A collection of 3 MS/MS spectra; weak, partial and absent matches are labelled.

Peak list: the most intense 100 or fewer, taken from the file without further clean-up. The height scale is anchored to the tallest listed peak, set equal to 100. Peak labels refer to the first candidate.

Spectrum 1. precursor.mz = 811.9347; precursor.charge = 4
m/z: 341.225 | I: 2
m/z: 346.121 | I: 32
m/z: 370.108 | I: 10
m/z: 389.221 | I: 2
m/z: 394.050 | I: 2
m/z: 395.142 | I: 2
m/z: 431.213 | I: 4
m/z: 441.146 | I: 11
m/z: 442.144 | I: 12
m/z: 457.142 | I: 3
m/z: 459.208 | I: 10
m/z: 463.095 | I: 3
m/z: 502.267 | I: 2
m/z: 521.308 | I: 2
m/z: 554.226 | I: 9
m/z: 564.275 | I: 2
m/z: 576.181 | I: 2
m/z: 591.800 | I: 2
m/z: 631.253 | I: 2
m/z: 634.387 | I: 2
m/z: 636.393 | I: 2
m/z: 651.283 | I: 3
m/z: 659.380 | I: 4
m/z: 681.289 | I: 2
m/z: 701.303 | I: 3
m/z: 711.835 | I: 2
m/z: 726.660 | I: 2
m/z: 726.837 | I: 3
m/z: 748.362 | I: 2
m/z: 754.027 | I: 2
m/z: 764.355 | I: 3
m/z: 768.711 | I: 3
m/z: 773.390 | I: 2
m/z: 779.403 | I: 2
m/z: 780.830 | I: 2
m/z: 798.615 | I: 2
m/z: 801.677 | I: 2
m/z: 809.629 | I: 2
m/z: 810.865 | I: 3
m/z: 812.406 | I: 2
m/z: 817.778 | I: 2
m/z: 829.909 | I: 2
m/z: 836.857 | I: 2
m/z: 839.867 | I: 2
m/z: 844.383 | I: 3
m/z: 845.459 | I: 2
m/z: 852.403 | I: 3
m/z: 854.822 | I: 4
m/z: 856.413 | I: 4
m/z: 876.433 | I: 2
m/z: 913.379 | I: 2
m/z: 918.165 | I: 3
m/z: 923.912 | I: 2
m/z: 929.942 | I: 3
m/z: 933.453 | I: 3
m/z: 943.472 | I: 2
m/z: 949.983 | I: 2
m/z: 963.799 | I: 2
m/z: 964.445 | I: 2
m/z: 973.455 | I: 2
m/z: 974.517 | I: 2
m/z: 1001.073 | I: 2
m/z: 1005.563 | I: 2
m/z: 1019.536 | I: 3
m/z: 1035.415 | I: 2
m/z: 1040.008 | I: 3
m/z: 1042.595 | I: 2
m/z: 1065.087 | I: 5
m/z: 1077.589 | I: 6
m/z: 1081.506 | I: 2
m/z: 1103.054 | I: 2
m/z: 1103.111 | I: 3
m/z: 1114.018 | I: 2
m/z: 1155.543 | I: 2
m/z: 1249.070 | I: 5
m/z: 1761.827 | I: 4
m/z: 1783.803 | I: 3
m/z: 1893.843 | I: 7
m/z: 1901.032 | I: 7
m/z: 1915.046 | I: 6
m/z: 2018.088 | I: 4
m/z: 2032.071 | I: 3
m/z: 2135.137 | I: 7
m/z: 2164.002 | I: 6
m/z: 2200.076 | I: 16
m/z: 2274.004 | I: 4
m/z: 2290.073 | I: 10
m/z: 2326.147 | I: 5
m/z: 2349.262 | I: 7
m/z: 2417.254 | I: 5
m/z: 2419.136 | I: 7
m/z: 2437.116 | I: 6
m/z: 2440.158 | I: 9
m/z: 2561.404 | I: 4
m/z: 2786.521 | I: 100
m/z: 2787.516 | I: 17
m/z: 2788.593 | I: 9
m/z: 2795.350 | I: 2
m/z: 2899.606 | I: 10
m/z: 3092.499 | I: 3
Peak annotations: y6 659.380, y15++ 845.459, y17 1901.032, y18++ 1019.536, y19 2135.137, y21 2349.262, y23 2561.404, y25 2786.521, y26 2899.606, b3 346.121, b4 459.208, b7-H2O 779.403, a4 431.213, y25 isotope 2787.516
Plausible peptides:
  TDELPQLVTLPHPNLH[Carbamidomethyl]GPEILDVPSTVQK: 0.20
  TDELPQLVTLPHPNLHGPE[Carbamidomethyl]ILDVPSTVQK: 0.05
  TDELPQLVTLPHPNLHGPEILD[Carbamidomethyl]VPSTVQK: 0.05
The site of the modification is ambiguous.
Neutral mass: 3243.710 Da

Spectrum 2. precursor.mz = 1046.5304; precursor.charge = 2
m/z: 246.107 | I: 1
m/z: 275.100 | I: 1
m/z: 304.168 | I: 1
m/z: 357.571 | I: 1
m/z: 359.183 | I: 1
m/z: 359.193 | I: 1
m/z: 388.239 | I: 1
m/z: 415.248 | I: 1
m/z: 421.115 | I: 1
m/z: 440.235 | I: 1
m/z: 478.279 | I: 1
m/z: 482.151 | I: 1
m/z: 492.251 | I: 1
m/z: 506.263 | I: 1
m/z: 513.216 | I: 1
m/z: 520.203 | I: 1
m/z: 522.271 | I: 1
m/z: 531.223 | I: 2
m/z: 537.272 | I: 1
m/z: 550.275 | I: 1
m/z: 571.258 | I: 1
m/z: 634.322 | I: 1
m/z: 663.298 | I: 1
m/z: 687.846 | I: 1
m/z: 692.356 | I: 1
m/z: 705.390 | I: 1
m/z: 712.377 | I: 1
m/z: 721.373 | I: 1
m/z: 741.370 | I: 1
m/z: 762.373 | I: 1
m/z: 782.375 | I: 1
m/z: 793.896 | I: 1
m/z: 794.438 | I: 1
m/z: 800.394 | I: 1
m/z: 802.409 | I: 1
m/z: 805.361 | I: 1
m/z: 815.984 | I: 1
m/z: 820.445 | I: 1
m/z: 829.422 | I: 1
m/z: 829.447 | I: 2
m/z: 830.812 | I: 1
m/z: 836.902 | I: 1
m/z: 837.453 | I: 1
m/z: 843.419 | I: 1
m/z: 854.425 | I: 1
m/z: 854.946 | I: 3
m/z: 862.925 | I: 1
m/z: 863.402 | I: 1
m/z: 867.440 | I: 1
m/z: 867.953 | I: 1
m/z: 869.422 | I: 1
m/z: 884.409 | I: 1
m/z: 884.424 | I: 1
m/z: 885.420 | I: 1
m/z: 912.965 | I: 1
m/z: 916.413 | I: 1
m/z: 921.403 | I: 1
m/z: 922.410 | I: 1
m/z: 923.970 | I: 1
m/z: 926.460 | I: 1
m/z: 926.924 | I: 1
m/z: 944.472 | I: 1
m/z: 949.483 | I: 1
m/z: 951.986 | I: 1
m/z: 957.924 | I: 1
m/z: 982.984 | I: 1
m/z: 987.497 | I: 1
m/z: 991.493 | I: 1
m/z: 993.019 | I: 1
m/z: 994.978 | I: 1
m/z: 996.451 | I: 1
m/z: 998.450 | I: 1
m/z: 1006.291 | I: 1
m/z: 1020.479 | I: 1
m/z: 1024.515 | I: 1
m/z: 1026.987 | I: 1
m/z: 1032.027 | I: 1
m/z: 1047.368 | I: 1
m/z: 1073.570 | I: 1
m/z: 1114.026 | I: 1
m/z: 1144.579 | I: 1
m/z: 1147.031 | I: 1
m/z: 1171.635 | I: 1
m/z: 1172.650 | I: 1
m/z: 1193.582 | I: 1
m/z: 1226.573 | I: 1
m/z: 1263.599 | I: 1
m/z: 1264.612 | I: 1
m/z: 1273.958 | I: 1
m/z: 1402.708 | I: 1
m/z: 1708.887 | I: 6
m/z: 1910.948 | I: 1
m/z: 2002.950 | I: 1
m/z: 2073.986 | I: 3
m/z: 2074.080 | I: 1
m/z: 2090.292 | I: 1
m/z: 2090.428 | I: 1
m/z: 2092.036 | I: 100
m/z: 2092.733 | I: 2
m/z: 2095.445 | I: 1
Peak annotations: y7 829.447, y8 944.472, y10 1171.635, y13++ 793.896, y14++ 867.440, y15++ 923.970, b2 246.107, b3 359.193, b4 506.263, b7 921.403, b8 1020.479, b10 1263.599, y8-H2O 926.460, b12-H2O++ 721.373, parent 2092.036, b7 isotope 922.410, b10 isotope 1264.612
Plausible peptides:
  [Carbamidomethyl]-TSIFWNDVKDPVSIEER: 0.35
Neutral mass: 2091.046 Da

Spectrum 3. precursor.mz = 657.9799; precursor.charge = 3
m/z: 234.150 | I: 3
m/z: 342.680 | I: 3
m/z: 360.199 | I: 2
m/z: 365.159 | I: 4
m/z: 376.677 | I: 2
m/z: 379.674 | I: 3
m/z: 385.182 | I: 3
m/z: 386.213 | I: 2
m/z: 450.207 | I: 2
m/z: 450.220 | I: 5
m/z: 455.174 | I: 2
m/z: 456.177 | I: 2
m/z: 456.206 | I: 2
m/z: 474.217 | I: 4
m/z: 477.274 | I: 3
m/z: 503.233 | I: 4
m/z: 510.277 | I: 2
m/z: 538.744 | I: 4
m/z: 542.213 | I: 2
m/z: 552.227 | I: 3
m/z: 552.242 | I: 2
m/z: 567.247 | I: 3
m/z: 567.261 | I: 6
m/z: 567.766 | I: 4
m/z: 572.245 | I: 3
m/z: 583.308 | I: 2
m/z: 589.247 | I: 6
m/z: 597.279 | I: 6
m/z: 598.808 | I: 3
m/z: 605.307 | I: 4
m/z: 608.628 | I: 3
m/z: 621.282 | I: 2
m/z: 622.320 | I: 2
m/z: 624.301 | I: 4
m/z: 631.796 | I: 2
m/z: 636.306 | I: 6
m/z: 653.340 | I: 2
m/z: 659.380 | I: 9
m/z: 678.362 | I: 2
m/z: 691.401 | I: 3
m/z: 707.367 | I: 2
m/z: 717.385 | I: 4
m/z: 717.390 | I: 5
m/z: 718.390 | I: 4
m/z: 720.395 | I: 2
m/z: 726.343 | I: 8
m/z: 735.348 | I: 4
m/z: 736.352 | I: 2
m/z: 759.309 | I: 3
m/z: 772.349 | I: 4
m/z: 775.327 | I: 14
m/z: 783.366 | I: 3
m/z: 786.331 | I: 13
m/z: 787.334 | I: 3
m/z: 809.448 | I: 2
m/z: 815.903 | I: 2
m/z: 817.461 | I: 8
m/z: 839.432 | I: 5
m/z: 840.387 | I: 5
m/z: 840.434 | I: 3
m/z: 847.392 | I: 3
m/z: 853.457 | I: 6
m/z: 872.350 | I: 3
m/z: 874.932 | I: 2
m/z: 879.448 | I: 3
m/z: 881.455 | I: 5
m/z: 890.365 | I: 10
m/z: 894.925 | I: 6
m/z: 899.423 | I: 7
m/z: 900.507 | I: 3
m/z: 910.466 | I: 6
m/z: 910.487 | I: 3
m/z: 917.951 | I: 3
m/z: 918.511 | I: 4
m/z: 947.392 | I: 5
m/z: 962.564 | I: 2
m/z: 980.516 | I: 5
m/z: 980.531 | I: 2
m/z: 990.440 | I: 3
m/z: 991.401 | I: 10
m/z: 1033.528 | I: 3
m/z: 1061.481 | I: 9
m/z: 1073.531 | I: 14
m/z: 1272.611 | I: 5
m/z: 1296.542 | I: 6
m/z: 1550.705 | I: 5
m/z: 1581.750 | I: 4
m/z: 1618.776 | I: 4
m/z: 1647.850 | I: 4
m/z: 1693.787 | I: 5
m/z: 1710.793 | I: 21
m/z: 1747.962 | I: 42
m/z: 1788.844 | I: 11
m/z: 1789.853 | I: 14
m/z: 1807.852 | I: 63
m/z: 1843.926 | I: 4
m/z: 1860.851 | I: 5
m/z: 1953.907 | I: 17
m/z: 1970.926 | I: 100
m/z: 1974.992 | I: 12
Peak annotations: y4 510.277, y6 726.343, y7 839.432, y8 910.466, y9 1073.531, y15++ 917.951, b3 455.174, b4 552.227, b6 786.331, b7 899.423, b7++ 450.207, b9++ 567.261, y11-H2O++ 653.340, b9++ isotope 567.766, b6 isotope 787.334, y7 isotope 840.434
Plausible peptides:
  HEM[Carbamidomethyl]PPHIYAITDTAYR: 0.15
  HE[Carbamidomethyl]MPPHIYAITDTAYR: 0.10
  H[Carbamidomethyl]EMPPHIYAITDTAYR: 0.05
The site of the modification is ambiguous.
Neutral mass: 1970.918 Da

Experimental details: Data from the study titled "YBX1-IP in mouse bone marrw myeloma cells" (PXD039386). Sample: Mus musculus. Experimental condition: material: bone marrow myeloma cells; treatment: immunoprecipitation with anti-YBX1 antibody; extract: YBX1 immunoprecipitate, in-gel trypsin digest. Proteolysis was carried out with trypsin. These are CID spectra acquired on Q Exactive HF.